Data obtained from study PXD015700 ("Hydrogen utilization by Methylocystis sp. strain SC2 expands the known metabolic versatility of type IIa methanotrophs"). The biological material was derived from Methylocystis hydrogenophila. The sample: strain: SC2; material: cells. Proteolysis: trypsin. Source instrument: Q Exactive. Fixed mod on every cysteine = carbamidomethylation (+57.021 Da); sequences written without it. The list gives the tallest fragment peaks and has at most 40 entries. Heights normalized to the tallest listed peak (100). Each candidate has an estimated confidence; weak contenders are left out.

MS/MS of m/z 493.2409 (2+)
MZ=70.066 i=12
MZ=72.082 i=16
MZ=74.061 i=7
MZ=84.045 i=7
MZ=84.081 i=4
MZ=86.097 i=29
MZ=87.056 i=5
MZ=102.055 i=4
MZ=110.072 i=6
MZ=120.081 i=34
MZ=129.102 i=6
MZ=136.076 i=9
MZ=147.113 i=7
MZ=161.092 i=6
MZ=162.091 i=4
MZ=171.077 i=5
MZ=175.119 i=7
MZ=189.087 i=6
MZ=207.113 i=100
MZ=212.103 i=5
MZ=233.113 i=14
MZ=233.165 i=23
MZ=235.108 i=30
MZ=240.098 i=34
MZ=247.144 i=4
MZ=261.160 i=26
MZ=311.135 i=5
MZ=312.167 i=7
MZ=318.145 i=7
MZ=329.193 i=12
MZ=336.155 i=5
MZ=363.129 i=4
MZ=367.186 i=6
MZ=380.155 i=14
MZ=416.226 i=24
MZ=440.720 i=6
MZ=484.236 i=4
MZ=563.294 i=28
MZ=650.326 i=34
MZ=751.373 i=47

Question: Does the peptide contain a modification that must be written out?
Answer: None.

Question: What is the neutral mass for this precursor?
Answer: 984.467 Da, which is the difference m/z − 1.00728 multiplied by 2.

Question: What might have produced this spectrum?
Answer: SFTSFSPGR (99%)

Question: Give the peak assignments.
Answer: imm. P = 70.07; imm. T = 74.06; imm. F = 120.08; int TS-CO = 161.09; int TS-H2O = 171.08; y1 = 175.12; int TS = 189.09; a2 = 207.11; b2 = 235.11; y3-NH3 = 312.17; b3-H2O = 318.15; y3 = 329.19; b3 = 336.16; y7-H2O++ = 367.19; y4 = 416.23; y8-H2O++ = 440.72; prec-H2O++ = 484.24; y5 = 563.29; y6 = 650.33; y7 = 751.37

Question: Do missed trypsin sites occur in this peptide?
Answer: No missed cleavages.